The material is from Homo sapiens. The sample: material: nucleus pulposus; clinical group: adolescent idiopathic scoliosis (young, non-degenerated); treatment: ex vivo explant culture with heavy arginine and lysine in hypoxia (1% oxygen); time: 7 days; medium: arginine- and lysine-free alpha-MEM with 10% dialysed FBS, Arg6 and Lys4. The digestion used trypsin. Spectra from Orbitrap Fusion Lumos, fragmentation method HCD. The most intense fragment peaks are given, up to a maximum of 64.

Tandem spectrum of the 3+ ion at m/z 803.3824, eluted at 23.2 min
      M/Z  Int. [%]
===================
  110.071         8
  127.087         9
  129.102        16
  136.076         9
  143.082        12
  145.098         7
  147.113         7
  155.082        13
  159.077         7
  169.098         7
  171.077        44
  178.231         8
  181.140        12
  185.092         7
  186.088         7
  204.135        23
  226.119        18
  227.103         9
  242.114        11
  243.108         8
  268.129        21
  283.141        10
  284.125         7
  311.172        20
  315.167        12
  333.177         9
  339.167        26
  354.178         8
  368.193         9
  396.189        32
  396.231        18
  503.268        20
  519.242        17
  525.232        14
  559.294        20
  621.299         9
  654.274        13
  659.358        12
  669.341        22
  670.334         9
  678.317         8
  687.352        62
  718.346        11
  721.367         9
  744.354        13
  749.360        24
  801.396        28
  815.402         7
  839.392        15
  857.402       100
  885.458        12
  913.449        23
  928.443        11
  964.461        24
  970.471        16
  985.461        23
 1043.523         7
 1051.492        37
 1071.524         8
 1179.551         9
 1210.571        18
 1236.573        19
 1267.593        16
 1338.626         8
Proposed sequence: R[Label:13C(6)]PGGEPSPEGTTGQSYNQYSQR[Label:13C(6)]
Match confidence: near certain
Also possible: none
Chemical formula: C87[13C]12H150N32O38; Theoretical neutral mass: 2407.1191 Da; Error: +2.6 ppm; Bond coverage: 13 of 21; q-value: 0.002; From protein: Fibronectin (FN1, P02751); Protein positions: 2426-2447; Order taken from the database: R1-E5, P6-S7, P8-E9, N17-Q18, S20-Q21
Annotation: imm(Y) 136.076 | y1 181.140 | int. GEP 284.125 | y3 396.231 | b5 503.268 | int. PGGEPS 525.232 | y4 559.294 | a7 659.358 | b7-H2O 669.341 | b7 687.352 | y6 801.396 | a9 885.458 | b9 913.449 | y7 964.461 | b10 970.471 | a11 1043.523 | y8 1051.492 | b11 1071.524 | y9 1179.551 | y10 1236.573